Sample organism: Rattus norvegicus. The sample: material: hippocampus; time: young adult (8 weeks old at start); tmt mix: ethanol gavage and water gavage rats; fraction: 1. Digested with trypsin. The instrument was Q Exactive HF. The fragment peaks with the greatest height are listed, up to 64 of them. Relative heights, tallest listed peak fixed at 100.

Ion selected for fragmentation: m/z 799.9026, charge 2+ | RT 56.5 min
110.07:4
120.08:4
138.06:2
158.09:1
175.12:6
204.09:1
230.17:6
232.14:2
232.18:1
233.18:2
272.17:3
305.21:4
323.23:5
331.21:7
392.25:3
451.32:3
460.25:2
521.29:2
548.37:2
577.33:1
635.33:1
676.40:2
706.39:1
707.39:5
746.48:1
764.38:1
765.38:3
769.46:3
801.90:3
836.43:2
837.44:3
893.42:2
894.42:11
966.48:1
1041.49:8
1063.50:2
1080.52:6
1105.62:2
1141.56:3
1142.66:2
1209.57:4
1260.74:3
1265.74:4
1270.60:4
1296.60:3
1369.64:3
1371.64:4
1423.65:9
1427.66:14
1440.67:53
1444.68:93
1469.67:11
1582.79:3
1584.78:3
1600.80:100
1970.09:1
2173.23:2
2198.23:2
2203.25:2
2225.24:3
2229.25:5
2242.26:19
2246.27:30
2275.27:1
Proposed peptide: [TMTpro]-SENEEFVEVGR
P(correct): 0.90
Modifications: a TMTpro tag on the N-terminus
Calculated monoisotopic mass: 1597.7909 Da
Bonds covered: 9 of 10
Order taken from the database: F6-V7
What each peak is: [(120.08, "immonium F"), (158.09, "y1-NH3+"), (175.12, "y1+"), (232.14, "y2+"), (305.21, "intact tag"), (331.21, "y3+"), (392.25, "b1+"), (460.25, "y4+"), (521.29, "b2+"), (635.33, "b3+"), (706.39, "y6+"), (764.38, "b4+"), (893.42, "b5+")]